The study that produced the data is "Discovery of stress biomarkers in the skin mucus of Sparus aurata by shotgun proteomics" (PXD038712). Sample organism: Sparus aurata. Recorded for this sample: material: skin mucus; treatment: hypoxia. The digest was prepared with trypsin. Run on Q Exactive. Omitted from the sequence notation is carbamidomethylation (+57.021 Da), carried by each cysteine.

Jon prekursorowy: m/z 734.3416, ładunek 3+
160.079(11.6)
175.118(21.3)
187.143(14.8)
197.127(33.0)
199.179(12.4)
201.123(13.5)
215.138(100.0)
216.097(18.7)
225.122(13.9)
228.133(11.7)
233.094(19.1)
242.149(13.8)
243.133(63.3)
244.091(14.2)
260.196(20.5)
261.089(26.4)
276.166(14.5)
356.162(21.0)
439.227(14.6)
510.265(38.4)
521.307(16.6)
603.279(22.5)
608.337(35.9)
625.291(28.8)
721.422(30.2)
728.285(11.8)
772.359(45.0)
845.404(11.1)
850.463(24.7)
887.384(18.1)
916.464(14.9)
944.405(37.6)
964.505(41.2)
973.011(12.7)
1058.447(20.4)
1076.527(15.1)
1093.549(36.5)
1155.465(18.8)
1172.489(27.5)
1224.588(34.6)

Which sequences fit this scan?
* MTEQLIEAINNGDFDAYTR: 99%

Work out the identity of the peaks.
175.118 -> y1 | 233.094 -> b2 | 276.166 -> y2 | 439.227 -> y3 | 510.265 -> y4 | 603.279 -> b5 | 625.291 -> y5 | 772.359 -> y6 | 845.404 -> b7 | 887.384 -> y7 | 944.405 -> y8 | 1058.447 -> y9 | 1155.465 -> y10-NH3 | 1172.489 -> y10
Likely interfering peptide: ELMENELSNFLK (2+), giving 243.133 -> b2 | 260.196 -> y2 | 521.307 -> y4 | 608.337 -> y5 | 721.422 -> y6 | 850.463 -> y7 | 964.505 -> y8 | 1093.549 -> y9 | 1224.588 -> y10